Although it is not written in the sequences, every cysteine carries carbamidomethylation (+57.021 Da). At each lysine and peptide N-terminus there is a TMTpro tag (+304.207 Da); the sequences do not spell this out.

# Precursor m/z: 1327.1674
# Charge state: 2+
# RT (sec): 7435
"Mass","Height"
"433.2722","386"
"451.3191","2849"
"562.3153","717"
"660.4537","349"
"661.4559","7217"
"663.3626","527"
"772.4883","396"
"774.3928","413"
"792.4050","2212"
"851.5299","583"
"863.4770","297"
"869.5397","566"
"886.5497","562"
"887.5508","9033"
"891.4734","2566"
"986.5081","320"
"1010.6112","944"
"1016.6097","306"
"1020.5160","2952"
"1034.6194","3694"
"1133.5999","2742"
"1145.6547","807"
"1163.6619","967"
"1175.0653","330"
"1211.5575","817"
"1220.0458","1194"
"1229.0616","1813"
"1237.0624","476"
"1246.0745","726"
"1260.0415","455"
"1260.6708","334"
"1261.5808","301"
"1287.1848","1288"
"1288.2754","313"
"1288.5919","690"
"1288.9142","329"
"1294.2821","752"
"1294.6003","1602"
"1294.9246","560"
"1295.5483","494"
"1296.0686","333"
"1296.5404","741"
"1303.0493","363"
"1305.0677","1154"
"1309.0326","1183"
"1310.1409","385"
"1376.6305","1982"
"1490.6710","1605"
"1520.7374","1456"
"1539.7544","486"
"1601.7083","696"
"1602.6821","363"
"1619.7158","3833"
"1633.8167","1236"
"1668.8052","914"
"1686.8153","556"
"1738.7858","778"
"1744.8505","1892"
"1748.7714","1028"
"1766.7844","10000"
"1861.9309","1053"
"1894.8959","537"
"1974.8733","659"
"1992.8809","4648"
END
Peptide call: QETEVELY[+79.9663]NEFPEPIK (99%)
Modified residues: phosphorylation on Y8 | Elemental formula: C105[13C]14H184N21[15N]4O40P | Calculated monoisotopic mass: 2652.3221 Da | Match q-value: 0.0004 | Organism: Mus musculus | Observed mass: 2652.320 Da
Interpreted peaks:
451.3191  y1
661.4559  y3
887.5508  y5
1034.6194  y6
1163.6619  y7
1520.7374  y9
1633.8167  y10
1861.9309  y12
433.2722  b1
562.3153  b2
663.3626  b3
792.4050  b4
891.4734  b5
1020.5160  b6
1133.5999  b7
1376.6305  b8
1490.6710  b9
1619.7158  b10
1766.7844  b11
1992.8809  b13
772.4883  y4-H2O
869.5397  y5-H2O
1016.6097  y6-H2O
1145.6547  y7-H2O
1260.6708  y8-NH3
1744.8505  y11-H2O
774.3928  b4-H2O
1601.7083  b10-H2O
1602.6821  b10-NH3
1748.7714  b11-H2O
1974.8733  b13-H2O
863.4770  a5
1738.7858  a11

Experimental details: Species sampled: Mus musculus. Cells lysed in urea buffer, reduced, alkylated, digested with LysC and trypsin, TMTpro 16-plex labelled and pooled. Phosphopeptides enriched by sequential metal oxide affinity chromatography (SMOAC), basic reversed-phase fractionated, analysed on an Orbitrap Eclipse with HCD MS2 or SPS MS3. Sample conditions: material: bone marrow-derived macrophages. The digestion used trypsin. Data were collected with CID fragmentation on Orbitrap Eclipse.